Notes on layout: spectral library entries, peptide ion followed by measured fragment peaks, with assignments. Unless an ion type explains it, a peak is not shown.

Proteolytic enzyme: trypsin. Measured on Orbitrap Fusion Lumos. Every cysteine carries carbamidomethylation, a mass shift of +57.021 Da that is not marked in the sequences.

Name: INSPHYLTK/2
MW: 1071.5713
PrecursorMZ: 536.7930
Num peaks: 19
110.072 17 Imm-H
129.102 42 y1-H2O
130.086 29 y1-NH3
147.113 44 y1
202.082 19 NS internal
211.107 13 b2-NH3
228.134 56 b2
235.118 26 PH internal
248.160 26 y2
379.715 27 y6^2
414.225 26 y7-H2O^2
423.228 20 y7^2
524.305 24 y4
661.370 26 y5
695.321 20 b6-NH3
712.345 18 b6
758.416 100 y6
845.453 50 y7
959.495 81 y8
Probability correct: 99%

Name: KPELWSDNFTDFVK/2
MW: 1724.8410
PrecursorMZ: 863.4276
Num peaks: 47
101.107 5 a1
120.081 96 Imm-F
129.102 46 y1-H2O
130.086 27 y1-NH3
147.112 65 y1
159.091 19 Imm-W
199.108 16 PE-CO internal
208.143 8 b2-H2O
209.128 14 b2-NH3
217.081 6 TD internal
226.154 44 b2
227.102 73 PE internal
228.169 9 y2-H2O
246.180 32 y2
317.111 8 SDN internal
337.186 33 b3-H2O
338.173 7 b3-NH3
340.186 55 PEL internal
355.198 20 b3
364.150 11 FTD internal
393.250 33 y3
440.284 7 a4
468.280 33 b4
485.738 6 b8^2
508.273 12 y4
526.267 7 PELW internal
609.326 15 y5
654.362 19 b5
741.398 16 b6
756.394 10 y6
799.381 6 y13^2
856.421 25 b7
870.439 33 y7
970.460 36 b8
985.449 20 y8
1072.490 97 y9
1100.515 6 b9-NH3
1117.514 12 b9
1258.572 67 y10
1315.596 13 b11-H2O
1333.603 66 b11
1371.657 29 y11
1463.659 6 b12-NH3
1480.682 27 b12
1500.706 10 y12
1597.750 19 y13
1725.852 100 precursor
Probability correct: 99%

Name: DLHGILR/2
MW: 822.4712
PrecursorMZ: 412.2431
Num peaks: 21
110.071 58 Imm-H
112.087 2 Imm-R-NH3
158.092 3 y1-NH3
175.118 19 y1
195.087 6 HG internal
201.123 25 a2
223.154 1 LH-CO internal
251.149 3 LH internal
271.175 6 y2-NH3
288.203 4 y2
308.170 4 LHG internal
348.164 7 b3-H2O
354.727 2 y6^2
366.175 6 b3
401.285 3 y3
421.256 3 LHGI internal
423.199 3 b4
441.281 3 y4-NH3
458.307 77 y4
578.341 2 y5-NH3
595.366 100 y5
Probability correct: 99%